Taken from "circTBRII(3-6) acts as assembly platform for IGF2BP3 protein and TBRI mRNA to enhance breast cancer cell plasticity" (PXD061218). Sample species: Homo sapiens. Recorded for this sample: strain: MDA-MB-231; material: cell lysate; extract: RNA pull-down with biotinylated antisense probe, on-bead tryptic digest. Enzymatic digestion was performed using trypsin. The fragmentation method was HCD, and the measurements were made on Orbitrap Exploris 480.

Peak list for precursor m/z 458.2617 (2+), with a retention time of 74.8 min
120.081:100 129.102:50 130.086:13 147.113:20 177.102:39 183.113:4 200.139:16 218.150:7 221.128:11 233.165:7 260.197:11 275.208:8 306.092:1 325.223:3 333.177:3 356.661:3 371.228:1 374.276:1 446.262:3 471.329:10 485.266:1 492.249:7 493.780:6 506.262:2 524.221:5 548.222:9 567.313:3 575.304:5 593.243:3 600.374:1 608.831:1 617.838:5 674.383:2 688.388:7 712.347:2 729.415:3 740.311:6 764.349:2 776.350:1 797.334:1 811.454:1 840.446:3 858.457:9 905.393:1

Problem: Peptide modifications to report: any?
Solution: No reportable modification.

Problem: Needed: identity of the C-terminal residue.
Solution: The residue is lysine (K).

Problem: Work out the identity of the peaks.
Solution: 129.102 y1-H2O, 147.113 y1, 200.139 a2, 130.086 y1-NH3, 688.388 y6, 218.150 y2, 575.304 y5, 333.177 y3, 446.262 y4

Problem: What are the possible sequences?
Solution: NLLELDAK (0.99)

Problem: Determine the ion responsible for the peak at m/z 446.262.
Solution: You are looking at y4 at m/z 446.262, which corresponds to the last 4 residues (LDAK), charge 1+.

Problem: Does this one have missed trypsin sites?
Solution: None were missed.

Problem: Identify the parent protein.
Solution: U6 snRNA (guanine-N(2))-methyltransferase THUMPD2 (THUMPD2, Q9BTF0), residues 114 to 121.